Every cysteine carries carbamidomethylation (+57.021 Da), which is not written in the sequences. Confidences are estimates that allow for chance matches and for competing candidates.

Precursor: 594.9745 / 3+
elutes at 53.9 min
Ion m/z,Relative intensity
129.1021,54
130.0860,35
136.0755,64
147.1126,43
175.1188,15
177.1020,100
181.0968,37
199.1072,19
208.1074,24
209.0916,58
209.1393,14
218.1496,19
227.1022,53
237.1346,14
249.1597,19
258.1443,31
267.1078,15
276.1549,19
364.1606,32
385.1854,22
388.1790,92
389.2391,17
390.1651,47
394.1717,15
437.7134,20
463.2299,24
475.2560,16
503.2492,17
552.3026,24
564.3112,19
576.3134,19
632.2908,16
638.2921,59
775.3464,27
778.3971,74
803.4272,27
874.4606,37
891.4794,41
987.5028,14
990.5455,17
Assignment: QPGFPEHVLPEYLEK 99%
Modifications: none
Precursor error: +1.6 ppm
Intensity explained: 79%
Bond coverage: 8 of 14
From protein: tRNA-cytidine(32) 2-sulfurtransferase (ttcA, Q8X8Q5)
Precursor neutral mass: 1781.902 Da
Identified fragments: 388.1790 is b(7)-H2O²⁺, 778.3971 is y(6), 136.0755 is imm. Y, 638.2921 is b(6)-H2O, 209.0916 is b(2)-NH3, 129.1021 is y(1)-H2O, 227.1022 is int. PE, 390.1651 is int. PEY, 147.1126 is y(1), 891.4794 is y(7), 874.4606 is y(7)-NH3, 130.0860 is y(1)-NH3, 364.1606 is int. PEH, 258.1443 is y(2)-H2O, 775.3464 is b(7)-H2O, 463.2299 is int. PEHV, 552.3026 is y(4), 208.1074 is b(2)-H2O, 437.7134 is b(8)-H2O²⁺, 576.3134 is int. PEHVL, 199.1072 is int. PE-CO, 564.3112 is y(9)²⁺, 276.1549 is y(2), 503.2492 is int. LPEY, 990.5455 is y(8), 389.2391 is y(3), 632.2908 is int. PEYLE, 267.1078 is int. EH, 237.1346 is int. HV, 209.1393 is int. HV-CO, 987.5028 is b(9)-H2O

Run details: The biological source of the sample is Escherichia coli. Protein cleavage by trypsin. Spectra from Q Exactive, fragmentation method HCD.